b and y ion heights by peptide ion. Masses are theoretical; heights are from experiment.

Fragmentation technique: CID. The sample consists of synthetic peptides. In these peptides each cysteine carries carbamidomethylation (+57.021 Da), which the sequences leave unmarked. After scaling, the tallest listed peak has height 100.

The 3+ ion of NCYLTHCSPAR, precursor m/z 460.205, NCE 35
172.108 1 y3^2
175.119 1 y1
215.624 1 y4^2
246.156 1 y2
275.081 16 b2
295.639 1 y5^2
343.209 7 y3
364.169 8 y6^2
395.171 2 b6^2
414.693 22 y7^2
430.241 4 y4
438.144 4 b3
471.235 15 y8^2
475.186 1 b7^2
518.702 1 b8^2
551.228 3 b4
552.766 100 y9^2
590.271 5 y5
602.747 1 b10^2
632.782 11 y10^2
652.276 1 b5
727.330 1 y6
789.335 1 b6
828.378 1 y7
941.462 1 y8
949.365 1 b7
1036.397 1 b8
1104.526 1 y9

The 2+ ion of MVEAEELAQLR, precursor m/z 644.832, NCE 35
231.116 18 b2
288.203 33 y2
360.159 18 b3
365.216 1 y6^2
416.262 78 y3
429.738 2 y7^2
431.196 16 b4
465.256 1 y8^2
487.299 100 y4
529.777 16 y9^2
560.238 23 b5
579.312 8 y10^2
600.383 44 y5
689.281 22 b6
729.425 61 y6
802.365 56 b7
858.468 54 y7
873.402 58 b8
929.505 53 y8
1001.461 36 b9
1058.548 78 y9
1114.545 31 b10
1157.616 4 y10

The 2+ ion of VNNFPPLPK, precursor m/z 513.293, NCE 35
147.113 1 y1
214.119 17 b2
244.166 50 y2
276.181 1 y5^2
328.162 11 b3
349.715 1 y6^2
357.250 2 y3
406.737 4 y7^2
454.302 6 y4
463.758 9 y8^2
475.230 40 b4
551.355 100 y5
572.283 2 b5
669.336 1 b6
698.424 28 y6
782.420 60 b7
812.466 40 y7
879.472 2 b8
926.509 2 y8

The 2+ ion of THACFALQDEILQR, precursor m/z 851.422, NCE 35
239.114 6 b2
303.178 7 y2
310.151 20 b3
401.189 1 b7^2
416.262 21 y3
451.241 1 y7^2
465.219 1 b8^2
470.182 11 b4
522.732 1 b9^2
529.346 18 y4
543.301 1 y9^2
587.253 2 b10^2
617.250 20 b5
643.795 2 b11^2
658.388 39 y5
688.287 32 b6
696.851 1 y11^2
700.337 2 b12^2
732.369 5 y12^2
764.367 2 b13^2
773.415 48 y6
800.899 72 y13^2
801.371 72 b7
901.474 59 y7
929.430 26 b8
1014.558 65 y8
1044.457 28 b9
1085.595 69 y9
1173.499 16 b10
1232.663 46 y10
1286.583 28 b11
1392.694 56 y11
1399.667 14 b12
1463.731 100 y12
1527.726 12 b13
1600.790 1 y13

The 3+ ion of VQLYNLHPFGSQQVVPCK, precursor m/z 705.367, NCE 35
228.134 8 b2
252.136 1 y4^2
307.143 1 y2
341.218 4 b3
365.699 1 y6^2
404.196 13 y3
434.737 1 b7^2
473.245 1 y8^2
483.264 1 b8^2
501.755 1 y9^2
503.265 9 y4
504.282 3 b4
575.290 4 y10^2
585.309 3 b10^2
602.333 3 y5
618.325 2 b5
623.816 5 y11^2
628.825 2 b11^2
692.346 5 y12^2
692.854 5 b12^2
730.392 2 y6
731.409 2 b6
748.888 2 y13^2
756.883 2 b13^2
805.909 4 y14^2
806.418 20 b14^2
855.952 9 b15^2
858.450 1 y7
868.468 3 b7
887.441 31 y15^2
904.478 1 b16^2
943.983 100 y16^2
945.482 44 y8
965.520 1 b8
984.493 1 b17^2
1002.504 1 y9
1008.012 1 y17^2
1112.589 1 b9
1149.572 1 y10
1169.610 1 b10
1246.625 3 y11
1256.642 1 b11
1383.684 1 y12
1384.701 1 b12
1496.768 1 y13

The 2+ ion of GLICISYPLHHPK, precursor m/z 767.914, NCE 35
244.166 7 y2
284.197 3 b3
381.224 11 y3
444.228 19 b4
446.245 1 y7^2
518.283 5 y4
546.303 2 y9^2
557.312 11 b5
626.319 45 y10^2
631.367 4 y5
644.344 10 b6
646.334 5 b11^2
682.861 31 y11^2
694.861 7 b12^2
728.420 63 y6
739.403 21 y12^2
807.407 5 b7
891.484 34 y7
904.460 2 b8
978.516 100 y8
1017.544 2 b9
1091.600 26 y9
1154.603 24 b10
1251.630 19 y10
1291.662 32 b11
1364.714 2 y11
1388.714 3 b12

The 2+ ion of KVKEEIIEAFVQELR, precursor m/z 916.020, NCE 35
288.203 7 y2
356.266 5 b3
417.246 5 y3
420.763 1 b7^2
485.284 5 b8^2
485.308 5 b4
496.264 1 y8^2
545.304 18 y4
594.337 1 b10^2
609.348 1 y10^2
614.351 12 b5
644.373 25 y5
727.435 35 b6
738.391 1 y12^2
772.422 3 b13^2
791.441 48 y6
802.438 81 y13^2
828.964 1 b14^2
840.519 52 b7
851.972 33 y14^2
862.478 65 y7
969.562 31 b8
991.521 88 y8
1040.599 30 b9
1104.605 100 y9
1187.667 17 b10
1217.689 48 y10
1286.735 19 b11
1346.731 38 y11
1414.794 6 b12
1475.774 40 y12
1543.837 10 b13
1603.869 6 y13
1656.921 6 b14
1702.937 3 y14

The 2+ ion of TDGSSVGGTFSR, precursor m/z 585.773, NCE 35
175.119 1 y1
217.082 6 b2
262.151 3 y2
274.103 3 b3
361.135 4 b4
362.193 1 y7^2
405.709 1 y8^2
409.219 7 y3
448.167 3 b5
449.225 1 y9^2
477.736 6 y10^2
510.267 5 y4
535.249 2 y11^2
547.236 18 b6
567.289 37 y5
604.257 2 b7
624.310 100 y6
661.279 1 b8
723.378 23 y7
762.326 2 b9
810.410 23 y8
897.442 4 y9
909.395 1 b10
954.464 17 y10
996.427 1 b11
1069.491 1 y11

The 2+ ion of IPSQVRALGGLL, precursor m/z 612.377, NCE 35
211.144 2 b2
245.186 3 y2
298.176 1 b3
302.207 1 y3
341.206 3 b6^2
350.229 1 y7^2
359.229 5 y4
376.724 2 b7^2
399.763 1 y8^2
426.235 3 b4
433.266 3 b8^2
461.777 2 b9^2
463.793 1 y9^2
472.313 3 y5
490.288 37 b10^2
507.309 2 y10^2
525.303 5 b5
543.350 2 y6
546.830 48 b11^2
555.835 100 y11^2
681.404 5 b6
699.451 14 y7
752.441 11 b7
798.520 10 y8
865.525 18 b8
922.547 5 b9
926.578 5 y9
979.568 18 b10
1013.610 20 y10
1092.652 4 b11
1110.663 7 y11

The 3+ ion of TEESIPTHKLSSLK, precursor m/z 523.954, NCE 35
147.113 1 y1
174.118 1 y3^2
231.098 23 b2
260.197 1 y2
274.176 1 y5^2
338.224 1 y6^2
347.229 1 y3
360.140 4 b3
406.753 1 y7^2
434.261 1 y4
447.172 2 b4
448.211 1 b8^2
457.277 1 y8^2
505.803 20 y9^2
512.259 15 b9^2
547.345 1 y5
560.256 1 b5
562.345 4 y10^2
568.801 1 b10^2
605.861 20 y11^2
612.317 1 b11^2
655.833 1 b12^2
657.309 1 b6
670.383 100 y12^2
675.440 2 y6
712.375 1 b13^2
734.904 8 y13^2
758.357 1 b7
812.499 1 y7
895.416 1 b8
913.547 1 y8
1010.599 2 y9
1023.511 1 b9
1123.683 1 y10
1136.595 1 b10
1210.715 1 y11

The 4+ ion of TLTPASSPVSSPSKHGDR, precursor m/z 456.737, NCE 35
145.577 1 y2^2
162.080 1 y4^3
174.087 1 y3^2
175.119 1 y1
215.139 8 b2
242.617 1 y4^2
266.140 1 y7^3
290.146 1 y2
295.151 1 y8^3
316.187 5 b3
324.162 2 y9^3
347.167 1 y3
357.184 1 y10^3
389.535 17 y11^3
398.707 27 y7^2
413.239 1 b4
418.546 3 y12^3
442.223 2 y8^2
447.557 7 y13^3
471.236 2 y14^3
484.226 1 y4
484.277 1 b5
485.739 11 y9^2
493.260 1 b15^3
503.587 49 y15^3
512.267 1 b16^3
535.273 2 y10^2
537.269 100 y16^3
550.609 1 b17^3
571.309 1 b6
583.799 6 y11^2
612.321 1 y5
627.315 1 y12^2
658.341 1 b7
670.831 1 y13^2
670.856 1 b14^2
699.353 1 y6
706.350 1 y14^2
739.386 1 b15^2
754.876 1 y15^2
796.406 1 y7
825.410 1 b17^2
854.462 1 b9
970.470 1 y9
1028.526 1 b11

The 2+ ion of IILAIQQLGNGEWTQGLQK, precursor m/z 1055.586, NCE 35
340.259 1 b3
388.255 4 y3
411.297 12 b4
445.277 29 y4
523.767 1 y9^2
524.381 13 b5
573.336 13 y5
609.299 1 y11^2
652.439 13 b6
674.383 48 y6
729.870 1 y13^2
780.498 33 b7
793.900 3 y14^2
850.442 6 y15^2
860.462 45 y7
885.960 8 y16^2
893.582 62 b8
942.502 17 y17^2
950.603 17 b9
989.505 14 y8
999.044 1 y18^2
1046.526 62 y9
1064.646 7 b10
1121.668 11 b11
1160.569 29 y10
1217.591 100 y11
1250.710 26 b12
1330.675 35 y12
1436.790 28 b13
1458.734 23 y13
1537.837 13 b14
1586.792 19 y14
1665.896 22 b15
1699.876 4 y15
1722.917 3 b16
1770.913 1 y16
1836.001 14 b17
1883.997 1 y17
1964.060 4 b18

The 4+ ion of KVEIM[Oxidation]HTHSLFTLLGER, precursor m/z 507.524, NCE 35
175.119 2 y1
179.110 1 b3^2
181.095 1 y3^2
228.171 1 b2
237.637 11 y4^2
252.135 1 b6^3
294.179 5 y5^2
304.162 3 y2
331.504 1 b8^3
344.703 4 y6^2
357.213 1 b3
360.515 1 b9^3
361.183 90 y3
377.699 1 b6^2
398.210 4 b10^3
418.237 4 y7^2
425.235 1 y11^3
428.223 1 b7^2
447.232 7 b11^3
470.297 4 b4
470.921 2 y12^3
474.267 47 y4
480.915 18 b12^3
496.753 4 b8^2
518.295 1 y9^2
518.610 19 b13^3
519.933 4 y13^3
540.269 1 b9^2
575.312 6 b15^3
586.825 1 y10^2
587.351 7 y5
596.811 8 b10^2
600.642 1 y15^3
617.333 1 b5
618.326 1 b16^3
633.665 2 y16^3
637.349 1 y11^2
670.345 13 b11^2
688.399 3 y6
720.869 40 b12^2
754.392 1 b6
777.411 100 b13^2
833.953 1 b14^2
835.467 2 y7
855.439 1 b7
862.464 1 b15^2
900.459 1 y15^2
948.551 1 y8
992.498 1 b8
1079.530 1 b9
1172.642 1 y10
1339.683 1 b11